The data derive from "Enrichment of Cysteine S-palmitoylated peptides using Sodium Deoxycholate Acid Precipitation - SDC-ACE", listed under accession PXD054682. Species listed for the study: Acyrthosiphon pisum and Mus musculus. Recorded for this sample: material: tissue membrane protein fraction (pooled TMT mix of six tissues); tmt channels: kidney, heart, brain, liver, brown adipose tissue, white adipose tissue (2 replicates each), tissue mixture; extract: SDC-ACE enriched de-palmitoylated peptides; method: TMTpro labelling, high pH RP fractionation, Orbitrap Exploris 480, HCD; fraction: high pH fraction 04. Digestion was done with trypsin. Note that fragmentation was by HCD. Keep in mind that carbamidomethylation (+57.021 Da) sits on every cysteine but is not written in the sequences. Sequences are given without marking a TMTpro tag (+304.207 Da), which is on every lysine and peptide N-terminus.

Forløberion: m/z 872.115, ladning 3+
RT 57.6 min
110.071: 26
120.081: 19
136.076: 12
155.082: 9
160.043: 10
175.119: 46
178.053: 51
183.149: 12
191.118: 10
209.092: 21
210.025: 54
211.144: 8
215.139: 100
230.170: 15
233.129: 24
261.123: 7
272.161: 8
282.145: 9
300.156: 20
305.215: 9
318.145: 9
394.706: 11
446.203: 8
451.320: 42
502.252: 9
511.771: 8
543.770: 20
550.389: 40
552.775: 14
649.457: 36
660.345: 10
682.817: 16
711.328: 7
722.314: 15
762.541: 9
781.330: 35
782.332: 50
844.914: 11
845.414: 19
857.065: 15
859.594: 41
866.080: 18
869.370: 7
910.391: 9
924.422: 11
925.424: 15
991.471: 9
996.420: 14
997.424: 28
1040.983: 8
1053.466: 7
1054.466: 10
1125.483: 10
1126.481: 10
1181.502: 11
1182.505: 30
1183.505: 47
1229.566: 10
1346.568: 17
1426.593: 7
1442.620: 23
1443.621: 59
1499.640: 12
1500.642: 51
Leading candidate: AM(+15.99)HQSQTMEGCSSPIVVK (confidence 99%)
PTMs: oxidation on M2
Chemical formula: C97[13C]14H186N26[15N]4O35S3
Theoretical neutral mass: 2613.3210 Da
Matched intensity: 26%
Bond coverage: 11 of 17
Species: Mus musculus
Measured neutral mass: 2613.323 Da
Matched peaks: 451.320 -> y1 +K; 550.389 -> y2 +V; 649.457 -> y3 +V; 762.541 -> y4 +I; 859.594 -> y5 +P; 660.345 -> b3 +AM(+15.99)H; 394.706 -> b4^2+ +Q; 502.252 -> b6^2+ +SQ; 552.775 -> b7^2+ +T; 682.817 -> b9^2+ +ME; 711.328 -> b10^2+ +G; 543.770 -> b7-18^2+; 782.332 -> b11-18^2+; 869.370 -> b13-18^2+; 110.071 -> imm(H); 305.215 -> whole tag